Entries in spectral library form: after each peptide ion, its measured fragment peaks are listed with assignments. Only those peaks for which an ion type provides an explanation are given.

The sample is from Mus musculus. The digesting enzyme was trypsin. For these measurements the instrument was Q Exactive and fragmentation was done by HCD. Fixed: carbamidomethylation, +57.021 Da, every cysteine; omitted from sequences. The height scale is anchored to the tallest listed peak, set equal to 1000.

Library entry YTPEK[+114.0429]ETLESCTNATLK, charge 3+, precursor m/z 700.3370
1366.647; 101 "y12",
1237.605; 213 "y11",
1023.475; 634 "y9",
1005.469; 164 "y9-H2O",
917.948; 764 "y15++",
908.943; 72 "y15-H2O++",
894.437; 855 "y8",
869.419; 61 "y14++",
860.418; 60 "y14-H2O++",
812.411; 275 "internal-PEK[+114.0429]ETL",
807.399; 313 "y7",
804.891; 91 "y13++",
647.370; 333 "y6",
598.280; 167 "internal-PEK[+114.0429]E",
546.328; 150 "y5",
469.240; 218 "internal-PEK[+114.0429]",
447.724; 52 "y8++",
404.204; 72 "y7++",
372.186; 48 "internal-EK[+114.0429]",
361.243; 93 "y3",
265.118; 481 "b2",
260.197; 74 "y2",
237.123; 1000 "a2",
227.102; 76 "internal-PE",
215.139; 55 "internal-TL",
199.107; 48 "internal-TP",
187.143; 71 "internal-TL-CO",
147.112; 67 "y1"
Chance of being right: 0.99